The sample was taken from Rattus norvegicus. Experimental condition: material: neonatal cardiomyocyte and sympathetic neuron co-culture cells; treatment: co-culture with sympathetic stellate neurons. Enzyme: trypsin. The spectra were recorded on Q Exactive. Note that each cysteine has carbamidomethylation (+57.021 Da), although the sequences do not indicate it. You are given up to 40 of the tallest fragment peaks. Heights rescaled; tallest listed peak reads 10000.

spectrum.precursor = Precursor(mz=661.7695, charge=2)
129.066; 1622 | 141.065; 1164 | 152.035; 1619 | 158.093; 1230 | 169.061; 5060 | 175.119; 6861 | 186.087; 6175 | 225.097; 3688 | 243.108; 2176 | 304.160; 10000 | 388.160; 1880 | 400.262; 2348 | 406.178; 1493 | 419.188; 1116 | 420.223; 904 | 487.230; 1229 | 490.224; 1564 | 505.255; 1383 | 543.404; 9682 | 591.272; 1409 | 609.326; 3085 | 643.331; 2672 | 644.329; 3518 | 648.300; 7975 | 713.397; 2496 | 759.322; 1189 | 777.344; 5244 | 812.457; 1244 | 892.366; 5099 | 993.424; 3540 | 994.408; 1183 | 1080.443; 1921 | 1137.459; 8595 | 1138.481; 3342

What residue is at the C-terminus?
Arginine, R.

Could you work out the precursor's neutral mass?
It comes to 1321.524 Da, via (m/z − 1.00728) × 2.

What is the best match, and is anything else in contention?
1. GQGSTDEGTADER (confidence 0.90)

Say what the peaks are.
a2: 158.093
b2-NH3: 169.061
y1: 175.119
b2: 186.087
b3-H2O: 225.097
b3: 243.108
y2: 304.160
y3: 419.188
y4: 490.224
y5: 591.272
y6: 648.300
y7-H2O: 759.322
y7: 777.344
y8: 892.366
y10: 1080.443
y11: 1137.459

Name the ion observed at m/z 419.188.
The peak at m/z 419.188 is y3: the last 3 residues (DER), charge 1+.

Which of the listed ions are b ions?
b2 and b3.